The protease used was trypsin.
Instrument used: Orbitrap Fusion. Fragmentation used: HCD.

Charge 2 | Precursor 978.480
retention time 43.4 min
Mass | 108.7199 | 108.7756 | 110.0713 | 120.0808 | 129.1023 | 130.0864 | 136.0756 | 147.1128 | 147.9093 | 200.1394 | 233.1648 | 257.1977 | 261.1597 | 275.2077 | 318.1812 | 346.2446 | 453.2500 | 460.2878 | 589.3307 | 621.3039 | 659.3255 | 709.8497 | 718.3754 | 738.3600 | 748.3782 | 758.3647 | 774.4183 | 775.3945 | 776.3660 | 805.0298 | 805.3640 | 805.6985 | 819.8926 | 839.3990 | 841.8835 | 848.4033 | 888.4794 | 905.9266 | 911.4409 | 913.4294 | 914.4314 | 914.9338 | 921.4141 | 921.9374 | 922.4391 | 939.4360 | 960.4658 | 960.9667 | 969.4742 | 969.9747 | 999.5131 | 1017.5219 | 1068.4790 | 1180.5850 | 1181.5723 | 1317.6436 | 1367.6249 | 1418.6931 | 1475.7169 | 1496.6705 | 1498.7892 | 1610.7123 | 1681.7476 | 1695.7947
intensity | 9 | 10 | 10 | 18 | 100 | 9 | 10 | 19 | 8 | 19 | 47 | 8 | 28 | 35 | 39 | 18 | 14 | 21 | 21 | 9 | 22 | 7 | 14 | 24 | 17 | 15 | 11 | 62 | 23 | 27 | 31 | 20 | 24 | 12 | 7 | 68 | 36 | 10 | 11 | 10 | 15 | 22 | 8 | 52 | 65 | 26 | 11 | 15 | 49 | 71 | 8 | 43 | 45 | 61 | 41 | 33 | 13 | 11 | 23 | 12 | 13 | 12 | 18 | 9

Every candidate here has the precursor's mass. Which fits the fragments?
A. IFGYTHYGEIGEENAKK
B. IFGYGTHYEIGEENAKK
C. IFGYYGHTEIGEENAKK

B (IFGYGTHYEIGEENAKK).

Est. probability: 99%
What each peak is:
ion	m/z
imm. H	110.0713
imm. F	120.0808
y1-H2O	129.1023
y1-NH3	130.0864
imm. Y	136.0756
y1	147.1128
internal AK	200.1394
a2	233.1648
y2-H2O	257.1977
b2	261.1597
y2	275.2077
b3	318.1812
y3	346.2446
y4	460.2878
y5	589.3307
b6-H2O	621.3039
y11 2+	659.3255
y12 2+	709.8497
y6	718.3754
y13 2+	738.3600
a7	748.3782
b7-H2O	758.3647
y7	775.3945
b7	776.3660
y14 2+	819.8926
y15-H2O 2+	839.3990
y15 2+	848.4033
y8	888.4794
a8	911.4409
y16-NH3 2+	913.4294
y16 2+	921.9374
y16 2+ isotope	922.4391
b8	939.4360
prec-H2O 2+	969.4742
prec-NH3 2+	969.9747
y9-H2O	999.5131
y9	1017.5219
b9	1068.4790
y10	1180.5850
b10	1181.5723
y11	1317.6436
b12	1367.6249
y12	1418.6931
y13	1475.7169
b13	1496.6705
b14	1610.7123
b15	1681.7476
y15	1695.7947